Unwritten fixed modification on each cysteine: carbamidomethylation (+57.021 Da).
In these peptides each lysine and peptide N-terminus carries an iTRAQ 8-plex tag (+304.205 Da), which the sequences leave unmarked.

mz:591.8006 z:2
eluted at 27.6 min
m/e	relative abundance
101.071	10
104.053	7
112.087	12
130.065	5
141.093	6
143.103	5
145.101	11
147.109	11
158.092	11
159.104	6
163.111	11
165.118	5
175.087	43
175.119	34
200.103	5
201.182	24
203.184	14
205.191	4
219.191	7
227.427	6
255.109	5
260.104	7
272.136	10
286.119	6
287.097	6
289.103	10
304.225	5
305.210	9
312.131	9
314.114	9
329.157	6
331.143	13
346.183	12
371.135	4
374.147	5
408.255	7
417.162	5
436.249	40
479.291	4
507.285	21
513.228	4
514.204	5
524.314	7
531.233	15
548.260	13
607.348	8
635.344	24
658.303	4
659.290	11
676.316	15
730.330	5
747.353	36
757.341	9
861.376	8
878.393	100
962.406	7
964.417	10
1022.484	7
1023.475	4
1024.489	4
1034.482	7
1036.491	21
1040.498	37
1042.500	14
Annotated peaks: 436.249 -> b1, 747.353 -> y6, 175.119 -> y1, 635.344 -> b3, 507.285 -> b2, 676.316 -> y5, 531.233 -> y4-NH3, 548.260 -> y4, 112.087 -> immonium R-NH3, 346.183 -> y3, 659.290 -> y5-NH3, 158.092 -> y1-NH3, 101.071 -> immonium Q, 272.136 -> y2-NH3, 305.210 -> cleaved tag, 607.348 -> a3, 408.255 -> a1, 104.053 -> immonium M, 329.157 -> y3-NH3, 374.147 -> internal-W(+15.99)GN, 730.330 -> y6-NH3, 479.291 -> a2
Candidates:
1. MAQW(+15.99)GNR (prob. 90%)
PTMs: oxidation on W4; Molecular formula: C43[13C]7H79N16[15N]O14S; Calculated mass: 1181.5918 Da; Mass error: -4.4 ppm; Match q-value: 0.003; Species: Capra hircus

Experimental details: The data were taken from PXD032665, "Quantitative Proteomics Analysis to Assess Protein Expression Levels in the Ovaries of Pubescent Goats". Species: Capra hircus. Experimental condition: strain: Anhui white goat; material: ovary; itraq mix: prepubertal and pubertal ovaries. Digested with trypsin. Which instrument? Q Exactive HF.